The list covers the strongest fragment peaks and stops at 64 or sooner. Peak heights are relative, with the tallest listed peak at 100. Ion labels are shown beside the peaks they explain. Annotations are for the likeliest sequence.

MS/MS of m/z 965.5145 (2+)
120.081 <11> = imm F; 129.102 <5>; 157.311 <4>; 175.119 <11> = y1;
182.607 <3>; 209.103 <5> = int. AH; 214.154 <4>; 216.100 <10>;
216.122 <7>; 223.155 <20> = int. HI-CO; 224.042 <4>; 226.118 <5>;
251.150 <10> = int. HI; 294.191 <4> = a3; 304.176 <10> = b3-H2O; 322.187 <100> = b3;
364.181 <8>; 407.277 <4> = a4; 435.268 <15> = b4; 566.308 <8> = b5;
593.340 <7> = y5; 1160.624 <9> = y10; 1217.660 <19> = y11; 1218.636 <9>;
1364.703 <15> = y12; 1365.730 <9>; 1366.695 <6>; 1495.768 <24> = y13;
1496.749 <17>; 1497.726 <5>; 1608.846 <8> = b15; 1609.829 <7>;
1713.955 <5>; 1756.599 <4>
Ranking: {"LAHIMFGPEVIEVATFR": 0.99}
Molecular formula: C90H140N22O23S; Bond coverage: 8 of 16; Neutral mass: 1929.014 Da; Stretches of unproven order: L1-H3, P8-E12, V13-T15

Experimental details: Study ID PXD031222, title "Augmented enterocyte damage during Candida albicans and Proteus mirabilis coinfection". The study's record names Candida albicans and Proteus mirabilis HI4320. Recorded for this sample: strain: HI4320; medium: KBM cell culture medium; treatment: none (unconditioned medium); time: 5 h. Protease: trypsin. Spectra from Q Exactive HF.